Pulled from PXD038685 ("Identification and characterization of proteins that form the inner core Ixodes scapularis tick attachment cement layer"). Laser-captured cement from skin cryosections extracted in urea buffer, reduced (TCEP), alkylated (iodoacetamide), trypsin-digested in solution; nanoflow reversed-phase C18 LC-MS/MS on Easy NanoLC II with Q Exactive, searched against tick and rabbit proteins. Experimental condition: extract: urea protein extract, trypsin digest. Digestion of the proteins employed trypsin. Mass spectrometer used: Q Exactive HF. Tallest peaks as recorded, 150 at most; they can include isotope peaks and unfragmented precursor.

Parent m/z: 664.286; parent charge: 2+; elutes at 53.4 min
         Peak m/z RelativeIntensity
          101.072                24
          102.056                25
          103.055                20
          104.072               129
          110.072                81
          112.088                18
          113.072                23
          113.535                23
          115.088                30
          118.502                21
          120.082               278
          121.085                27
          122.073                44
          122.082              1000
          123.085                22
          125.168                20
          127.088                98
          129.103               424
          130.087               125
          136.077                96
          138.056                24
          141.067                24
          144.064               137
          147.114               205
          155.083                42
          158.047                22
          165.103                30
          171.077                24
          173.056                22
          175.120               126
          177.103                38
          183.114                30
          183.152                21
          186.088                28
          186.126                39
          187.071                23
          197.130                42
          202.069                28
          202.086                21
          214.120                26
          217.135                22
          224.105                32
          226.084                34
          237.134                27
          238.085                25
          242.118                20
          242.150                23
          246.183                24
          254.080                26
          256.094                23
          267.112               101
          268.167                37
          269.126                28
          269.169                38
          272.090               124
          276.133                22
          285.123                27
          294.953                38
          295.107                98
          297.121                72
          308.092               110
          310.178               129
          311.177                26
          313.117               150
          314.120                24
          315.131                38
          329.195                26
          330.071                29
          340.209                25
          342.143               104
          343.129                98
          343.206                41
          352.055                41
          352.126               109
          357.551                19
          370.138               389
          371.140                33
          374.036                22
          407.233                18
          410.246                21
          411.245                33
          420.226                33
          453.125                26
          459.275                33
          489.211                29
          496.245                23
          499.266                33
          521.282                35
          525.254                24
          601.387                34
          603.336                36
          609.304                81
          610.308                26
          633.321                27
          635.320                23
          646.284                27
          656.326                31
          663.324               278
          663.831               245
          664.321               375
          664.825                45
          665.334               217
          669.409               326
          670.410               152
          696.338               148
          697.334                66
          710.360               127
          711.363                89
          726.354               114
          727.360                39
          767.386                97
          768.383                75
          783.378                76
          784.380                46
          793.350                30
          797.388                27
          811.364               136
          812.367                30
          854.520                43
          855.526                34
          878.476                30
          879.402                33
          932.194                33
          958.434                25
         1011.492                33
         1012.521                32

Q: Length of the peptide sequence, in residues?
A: Number of residues: 13.

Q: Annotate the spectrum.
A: Q immonium 101.072, F immonium 120.082, F immonium 13C 121.085, y1-H2O 129.103, y1-NH3 130.087, Y immonium 136.077, a2 141.067, y1 147.114, b3-H2O 238.085, b3 256.094, a4 285.123, b4-H2O 295.107, y2 310.178, b4 313.117, b4 13C 314.120, a5 342.143, b5-H2O 352.126, b5 370.138, b5 13C 371.140, y3-H2O 420.226, y5 609.304, y5 13C 610.308, y6 696.338, y7-H2O 793.350, y7 811.364, y7 13C 812.367, y8 958.434

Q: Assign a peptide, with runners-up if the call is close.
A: [Gln->pyro-Glu]-QGSGGFDSGNQYK
Conf.: 99%
Competing matches: none

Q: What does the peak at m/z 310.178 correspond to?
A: The peak at m/z 310.178 belongs to y2, i.e. the last 2 residues (YK), charge 1+.